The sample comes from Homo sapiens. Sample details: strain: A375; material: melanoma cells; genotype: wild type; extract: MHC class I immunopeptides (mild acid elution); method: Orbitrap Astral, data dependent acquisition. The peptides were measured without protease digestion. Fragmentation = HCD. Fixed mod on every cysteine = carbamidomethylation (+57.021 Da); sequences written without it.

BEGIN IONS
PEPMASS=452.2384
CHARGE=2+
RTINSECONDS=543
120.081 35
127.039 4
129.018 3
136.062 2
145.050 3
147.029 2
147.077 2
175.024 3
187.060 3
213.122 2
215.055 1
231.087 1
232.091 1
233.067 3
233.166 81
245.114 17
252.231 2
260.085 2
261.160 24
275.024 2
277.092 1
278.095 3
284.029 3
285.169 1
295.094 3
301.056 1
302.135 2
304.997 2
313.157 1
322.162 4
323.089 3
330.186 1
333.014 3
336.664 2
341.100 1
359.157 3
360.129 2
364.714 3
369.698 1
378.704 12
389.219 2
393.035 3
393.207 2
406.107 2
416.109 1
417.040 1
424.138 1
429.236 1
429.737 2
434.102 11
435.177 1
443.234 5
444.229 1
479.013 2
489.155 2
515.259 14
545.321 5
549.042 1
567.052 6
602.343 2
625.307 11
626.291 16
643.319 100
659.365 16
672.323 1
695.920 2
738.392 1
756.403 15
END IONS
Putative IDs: {"FIQRGGPE": "near certain"}
Modifications: none; Bond coverage: 5 of 7; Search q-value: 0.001; From protein: Alpha-ketoglutarate dehydrogenase component 4 (KGD4, P82909); Position in protein: 96-103; Order taken from the database: F1-I2, P7-E8
Peaks accounted for:
120.081,imm(F)
233.166,a2
245.114,y2
261.160,b2
285.169,internal-QR
302.135,y3
313.157,y6-H2O²⁺
322.162,y6²⁺
330.186,b6²⁺
359.157,y4
369.698,y7-H2O²⁺
389.219,b3
443.234,p-H2O²⁺
515.259,y5
545.321,b4
602.343,b5
625.307,y6-H2O
626.291,y6-NH3
643.319,y6
659.365,b6